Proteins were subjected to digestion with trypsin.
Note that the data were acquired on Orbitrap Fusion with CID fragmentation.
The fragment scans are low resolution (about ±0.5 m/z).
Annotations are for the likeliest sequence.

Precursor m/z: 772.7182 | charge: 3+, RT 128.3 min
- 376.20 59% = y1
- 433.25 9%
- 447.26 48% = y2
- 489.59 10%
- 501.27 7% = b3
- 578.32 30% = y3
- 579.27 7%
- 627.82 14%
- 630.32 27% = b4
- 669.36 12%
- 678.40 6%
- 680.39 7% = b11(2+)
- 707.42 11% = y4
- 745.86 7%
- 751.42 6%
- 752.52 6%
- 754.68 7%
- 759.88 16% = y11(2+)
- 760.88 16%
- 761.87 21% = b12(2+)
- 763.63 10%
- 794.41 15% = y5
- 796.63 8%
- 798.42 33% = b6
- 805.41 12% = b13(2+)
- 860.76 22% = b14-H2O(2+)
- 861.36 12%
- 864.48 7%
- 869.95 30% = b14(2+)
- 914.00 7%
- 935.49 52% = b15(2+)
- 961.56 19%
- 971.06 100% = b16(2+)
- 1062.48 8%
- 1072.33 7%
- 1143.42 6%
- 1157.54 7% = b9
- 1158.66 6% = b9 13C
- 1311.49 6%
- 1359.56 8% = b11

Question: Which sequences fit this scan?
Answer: (+229.16)-LSAEPAPDFSDYSEMAK(+229.16) [very high, 99%]